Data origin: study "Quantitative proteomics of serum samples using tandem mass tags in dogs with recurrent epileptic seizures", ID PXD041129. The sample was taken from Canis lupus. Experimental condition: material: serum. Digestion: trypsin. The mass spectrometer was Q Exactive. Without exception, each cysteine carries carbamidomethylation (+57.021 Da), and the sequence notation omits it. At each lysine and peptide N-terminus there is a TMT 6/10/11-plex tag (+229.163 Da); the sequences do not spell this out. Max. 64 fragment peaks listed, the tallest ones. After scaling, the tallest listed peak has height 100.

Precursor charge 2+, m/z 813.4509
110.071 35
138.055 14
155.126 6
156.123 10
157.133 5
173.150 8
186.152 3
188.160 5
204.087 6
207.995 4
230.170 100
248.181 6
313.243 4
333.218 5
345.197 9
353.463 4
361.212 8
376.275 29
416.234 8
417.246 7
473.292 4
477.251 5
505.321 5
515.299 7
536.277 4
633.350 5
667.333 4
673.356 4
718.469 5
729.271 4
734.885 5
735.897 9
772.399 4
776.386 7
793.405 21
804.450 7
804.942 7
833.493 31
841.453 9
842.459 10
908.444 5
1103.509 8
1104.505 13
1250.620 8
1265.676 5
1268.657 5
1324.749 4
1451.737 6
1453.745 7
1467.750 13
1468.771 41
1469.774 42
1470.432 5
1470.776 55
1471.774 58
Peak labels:
376.275,y1 +K
505.321,y2 +E
793.405,y4 +QC
908.444,y5 +D
1265.676,y6 +K
633.350,y6++
361.212,b1 +M
718.469,b2 +K
833.493,b3 +D
1250.620,b6 +QCE
776.386,y4-NH3
333.218,a1
804.450,precursor-H2O++
804.942,precursor-NH3++
230.170,tag ion
Interpretation: MKDQCEK (prob. 0.98)
Modifications: only the fixed ones
Molecular formula: C60[13C]12H123N14[15N]3O20S2
Calculated mass: 1624.8885 Da
Error: -0.8 ppm
Explained intensity: 35%
Bond coverage: 5 of 6
From protein: Clusterin (CLU, P25473)
Species: Canis lupus
Precursor neutral mass: 1624.887 Da
Order taken from the database: Q4-C5